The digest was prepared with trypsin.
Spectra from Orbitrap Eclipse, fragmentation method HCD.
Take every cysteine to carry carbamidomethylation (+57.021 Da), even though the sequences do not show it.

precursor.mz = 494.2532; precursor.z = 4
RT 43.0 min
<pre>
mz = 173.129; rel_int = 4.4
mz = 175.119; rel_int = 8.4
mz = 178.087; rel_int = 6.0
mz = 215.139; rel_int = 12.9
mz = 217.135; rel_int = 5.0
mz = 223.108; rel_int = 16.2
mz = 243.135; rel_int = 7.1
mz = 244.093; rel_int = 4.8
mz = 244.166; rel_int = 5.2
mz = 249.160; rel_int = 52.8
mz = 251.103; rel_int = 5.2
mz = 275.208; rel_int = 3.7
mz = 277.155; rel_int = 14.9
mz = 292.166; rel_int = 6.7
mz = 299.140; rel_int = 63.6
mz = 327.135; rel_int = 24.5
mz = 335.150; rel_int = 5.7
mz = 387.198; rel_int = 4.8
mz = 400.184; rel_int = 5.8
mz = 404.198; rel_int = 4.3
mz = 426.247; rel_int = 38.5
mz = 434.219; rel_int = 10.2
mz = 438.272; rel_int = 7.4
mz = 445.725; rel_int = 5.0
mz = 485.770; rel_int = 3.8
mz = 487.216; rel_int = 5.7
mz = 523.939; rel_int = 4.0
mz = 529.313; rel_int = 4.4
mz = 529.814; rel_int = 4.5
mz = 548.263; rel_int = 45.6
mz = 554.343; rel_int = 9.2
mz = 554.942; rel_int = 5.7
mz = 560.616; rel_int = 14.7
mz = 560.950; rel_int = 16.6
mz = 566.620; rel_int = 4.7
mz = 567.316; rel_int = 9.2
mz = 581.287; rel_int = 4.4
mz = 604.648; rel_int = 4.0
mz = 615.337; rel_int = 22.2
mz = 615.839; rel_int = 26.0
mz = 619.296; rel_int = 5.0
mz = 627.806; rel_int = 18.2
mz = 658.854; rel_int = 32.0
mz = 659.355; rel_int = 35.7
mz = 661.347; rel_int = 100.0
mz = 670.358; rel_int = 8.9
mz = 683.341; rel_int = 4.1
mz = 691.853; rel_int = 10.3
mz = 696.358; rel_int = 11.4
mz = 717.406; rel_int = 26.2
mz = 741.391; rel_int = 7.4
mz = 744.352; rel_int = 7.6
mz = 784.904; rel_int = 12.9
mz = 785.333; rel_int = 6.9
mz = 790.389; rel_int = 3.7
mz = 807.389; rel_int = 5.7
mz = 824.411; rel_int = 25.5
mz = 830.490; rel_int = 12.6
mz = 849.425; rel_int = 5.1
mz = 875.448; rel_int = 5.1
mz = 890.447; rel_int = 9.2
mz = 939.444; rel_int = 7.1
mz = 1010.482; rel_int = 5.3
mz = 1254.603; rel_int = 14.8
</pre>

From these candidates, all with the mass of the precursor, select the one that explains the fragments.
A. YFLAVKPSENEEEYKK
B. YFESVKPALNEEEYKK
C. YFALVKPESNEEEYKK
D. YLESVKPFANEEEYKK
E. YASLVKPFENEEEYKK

D (YLESVKPFANEEEYKK).

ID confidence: high, 99%
Assignments: 249.16: a2 | 627.81: y10++ | 277.16: b2 | 1254.60: y10 | 784.90: y13++ | 696.36: y5 | 691.85: y11++ | 567.32: y4 | 741.39: y12++ | 438.27: y3 | 939.44: y7 | 807.39: y6-H2O | 1010.48: y8 | 849.43: y14++ | 619.30: y10-NH3++ | 566.62: y14+++ | 404.20: y6-H2O++ | 683.34: y11-NH3++ | 275.21: y2
Probably mixed in: YSGDNLIYKPPGR/3 at m/z 493.93, with 175.12: y1 | 251.10: b2 | 426.25: y4 | 554.34: y5 | 717.41: y6 | 830.49: y7